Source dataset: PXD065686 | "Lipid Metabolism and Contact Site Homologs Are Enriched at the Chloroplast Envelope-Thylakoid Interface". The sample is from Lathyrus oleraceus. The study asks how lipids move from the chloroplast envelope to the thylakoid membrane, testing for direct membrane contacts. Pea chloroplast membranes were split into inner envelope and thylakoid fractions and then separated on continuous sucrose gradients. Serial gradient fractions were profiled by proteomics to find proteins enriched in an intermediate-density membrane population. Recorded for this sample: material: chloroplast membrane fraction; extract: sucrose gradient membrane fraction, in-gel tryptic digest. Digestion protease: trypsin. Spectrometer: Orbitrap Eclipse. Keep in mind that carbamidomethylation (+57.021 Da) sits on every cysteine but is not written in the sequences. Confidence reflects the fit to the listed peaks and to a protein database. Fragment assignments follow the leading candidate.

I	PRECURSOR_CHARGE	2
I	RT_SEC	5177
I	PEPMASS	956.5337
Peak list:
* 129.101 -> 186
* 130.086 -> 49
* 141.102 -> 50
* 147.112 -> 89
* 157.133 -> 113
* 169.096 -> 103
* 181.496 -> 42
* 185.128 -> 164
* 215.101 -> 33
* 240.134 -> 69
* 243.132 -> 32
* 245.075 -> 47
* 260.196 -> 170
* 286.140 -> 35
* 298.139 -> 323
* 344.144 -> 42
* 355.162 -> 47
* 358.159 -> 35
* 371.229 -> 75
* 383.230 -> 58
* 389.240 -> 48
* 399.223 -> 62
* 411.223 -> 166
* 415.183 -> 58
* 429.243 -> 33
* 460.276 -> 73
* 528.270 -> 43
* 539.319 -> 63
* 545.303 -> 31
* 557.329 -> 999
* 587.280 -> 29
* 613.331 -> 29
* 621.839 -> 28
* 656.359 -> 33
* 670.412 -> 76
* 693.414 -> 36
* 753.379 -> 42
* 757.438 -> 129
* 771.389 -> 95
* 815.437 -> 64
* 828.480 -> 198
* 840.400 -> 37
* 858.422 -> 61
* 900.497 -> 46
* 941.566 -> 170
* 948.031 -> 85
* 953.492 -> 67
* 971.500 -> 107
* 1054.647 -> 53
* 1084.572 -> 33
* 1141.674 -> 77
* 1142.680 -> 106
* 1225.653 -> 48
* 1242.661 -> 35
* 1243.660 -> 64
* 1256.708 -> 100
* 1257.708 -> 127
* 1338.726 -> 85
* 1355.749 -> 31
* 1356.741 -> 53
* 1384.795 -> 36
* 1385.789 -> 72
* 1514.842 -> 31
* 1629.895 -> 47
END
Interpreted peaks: 129.101 y1-H2O, 130.086 y1-NH3, 141.102 int(PA-CO), 147.112 y1, 157.133 a2, 169.096 int(PA), 185.128 b2, 215.101 int(VD), 243.132 int(EL), 245.075 int(DE), 260.196 y2, 286.140 int(AVD), 298.139 int(PAE), 344.144 int(VDE), 371.229 y3-H2O, 389.240 y3, 399.223 b4, 411.223 int(IPAE), 415.183 int(AVDE), 460.276 y4, 528.270 b5, 539.319 y5-H2O, 557.329 y5, 621.839 b12^2+, 656.359 b6, 670.412 y6, 753.379 b7-H2O, 757.438 y7, 771.389 b7, 828.480 y8, 840.400 b8-H2O, 858.422 b8, 941.566 y9, 948.031 precursor-NH3^2+, 953.492 b9-H2O, 971.500 b9, 1054.647 y10, 1084.572 b10, 1141.674 y11, 1142.680 y11 13C, 1242.661 b12, 1256.708 y12, 1257.708 y12 13C, 1338.726 b13-NH3, 1355.749 b13, 1384.795 y13
Best candidate: IAVDEKDSILASIPAELK
Conf.: confident
Elemental formula: C85H146N20O29 | Monoisotopic mass: 1911.0565 Da | Intensity explained: 85% | Backbone bonds with an ion: 15 of 17 | Neutral mass: 1911.053 Da